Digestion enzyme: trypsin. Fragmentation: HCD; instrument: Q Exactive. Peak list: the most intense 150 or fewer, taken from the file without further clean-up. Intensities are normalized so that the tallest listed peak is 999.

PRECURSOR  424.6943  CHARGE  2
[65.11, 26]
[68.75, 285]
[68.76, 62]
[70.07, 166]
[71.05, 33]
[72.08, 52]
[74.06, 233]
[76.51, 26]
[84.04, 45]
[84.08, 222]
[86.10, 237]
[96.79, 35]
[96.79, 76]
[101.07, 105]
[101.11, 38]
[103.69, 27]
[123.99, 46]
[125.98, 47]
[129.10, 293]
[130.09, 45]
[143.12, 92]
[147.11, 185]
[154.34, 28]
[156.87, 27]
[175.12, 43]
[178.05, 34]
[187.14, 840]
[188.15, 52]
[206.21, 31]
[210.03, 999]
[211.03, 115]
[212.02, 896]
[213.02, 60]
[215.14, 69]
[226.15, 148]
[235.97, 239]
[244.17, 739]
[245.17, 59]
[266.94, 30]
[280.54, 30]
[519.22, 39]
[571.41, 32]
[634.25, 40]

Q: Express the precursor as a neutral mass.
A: 847.374 Da. Working: subtract the proton mass 1.00728 from the m/z, then multiply by 2.

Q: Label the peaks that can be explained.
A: 187.14 = a2; 244.17 = y2; 129.10 = y1-H2O; 86.10 = imm. L/I; 74.06 = a1; 84.08 = imm. K-NH3; 147.11 = y1; 70.07 = imm. P; 226.15 = y2-H2O; 215.14 = b2; 245.17 = y2 iso1; 188.15 = a2 iso1; 130.09 = y1-NH3; 634.25 = y5; 519.22 = y4; 101.11 = imm. K

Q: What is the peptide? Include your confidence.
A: TLDC(+57.02)DPK 0.95

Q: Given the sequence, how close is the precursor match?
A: Calculated m/z: 424.6946; error: -0.6 ppm.